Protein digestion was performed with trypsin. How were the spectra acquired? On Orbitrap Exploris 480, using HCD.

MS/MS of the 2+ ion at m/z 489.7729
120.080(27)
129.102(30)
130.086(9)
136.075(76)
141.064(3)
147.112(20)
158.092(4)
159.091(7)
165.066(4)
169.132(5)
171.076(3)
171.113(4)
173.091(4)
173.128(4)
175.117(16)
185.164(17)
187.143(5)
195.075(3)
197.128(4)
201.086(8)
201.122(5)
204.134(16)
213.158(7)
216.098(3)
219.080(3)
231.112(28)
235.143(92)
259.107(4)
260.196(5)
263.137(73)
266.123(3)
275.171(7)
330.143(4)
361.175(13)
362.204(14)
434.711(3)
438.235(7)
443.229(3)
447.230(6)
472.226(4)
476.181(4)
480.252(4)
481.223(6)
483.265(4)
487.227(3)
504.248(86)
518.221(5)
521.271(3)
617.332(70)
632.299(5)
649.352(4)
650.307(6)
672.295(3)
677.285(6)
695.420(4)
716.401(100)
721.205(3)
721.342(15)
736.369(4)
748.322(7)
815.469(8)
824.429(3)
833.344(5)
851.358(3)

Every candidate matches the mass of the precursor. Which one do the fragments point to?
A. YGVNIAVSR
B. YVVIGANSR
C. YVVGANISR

YVVIGANSR (B). Counting the matched b and y ions gives 2 for A, 8 for B and 6 for C.

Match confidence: 0.99
Assignments: imm(Y) = 136.08, y(1)-NH3 = 158.09, internal IG = 171.11, y(1) = 175.12, internal VI-CO = 185.16, internal VI = 213.16, a(2) = 235.14, b(2) = 263.14, b(3) = 362.20, y(4) = 447.23, y(5)-NH3 = 487.23, y(5) = 504.25, y(6) = 617.33, y(7) = 716.40, y(8) = 815.47